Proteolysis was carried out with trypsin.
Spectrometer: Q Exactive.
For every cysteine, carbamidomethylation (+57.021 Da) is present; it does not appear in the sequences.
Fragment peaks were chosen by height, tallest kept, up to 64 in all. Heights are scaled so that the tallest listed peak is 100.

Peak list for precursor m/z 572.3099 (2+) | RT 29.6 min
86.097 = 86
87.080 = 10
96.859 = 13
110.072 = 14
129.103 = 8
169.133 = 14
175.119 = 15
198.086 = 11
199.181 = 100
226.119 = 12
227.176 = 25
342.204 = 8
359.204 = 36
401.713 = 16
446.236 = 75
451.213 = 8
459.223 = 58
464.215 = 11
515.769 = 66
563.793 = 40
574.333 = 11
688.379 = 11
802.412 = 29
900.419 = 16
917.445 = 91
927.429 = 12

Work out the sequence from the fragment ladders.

Given a precursor m/z of 572.3099 and a charge of 2+, the neutral mass equals 1142.605 Da.

With water plus a proton (19.018) as the starting point, the y ladder from the C-terminus reads:
y1 175.119: +156.101 = R
y3 359.204: +184.085 = possibly P + S (order not shown)
y4 446.236: +87.032 = S
y5 574.333: +128.097 = K
y6 688.379: +114.046 = N
y7 802.412: +114.033 = N
y8 917.445: +115.033 = D
From: last y ion; to: whole peptide (MH+); difference: 226.17 = tentatively L/I + L/I

b-ion series, N-terminus onward, starting at 1.007 (a proton):
b2 227.176: +226.169 = tentatively L/I + L/I
b3 342.204: +115.028 = D

From these steps alone: {226.169}DNNKS{184.085}R.

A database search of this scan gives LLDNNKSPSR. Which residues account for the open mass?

The gap of 226.169 is LL, calculated 226.168.
The gap of 184.085 is PS, calculated 184.085.
Its calculated mass is 1142.604 Da, and the precursor gives 1142.605.

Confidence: almost certain
Peak identities:
ion	m/z
Imm-L/I	86.097
y1	175.119
a2	199.181
b2	227.176
b3	342.204
y3	359.204
y7^2	401.713
y4	446.236
y8^2	459.223
y9^2	515.769
parent-NH3^2	563.793
y5	574.333
y6	688.379
y7	802.412
y8-NH3	900.419
y8	917.445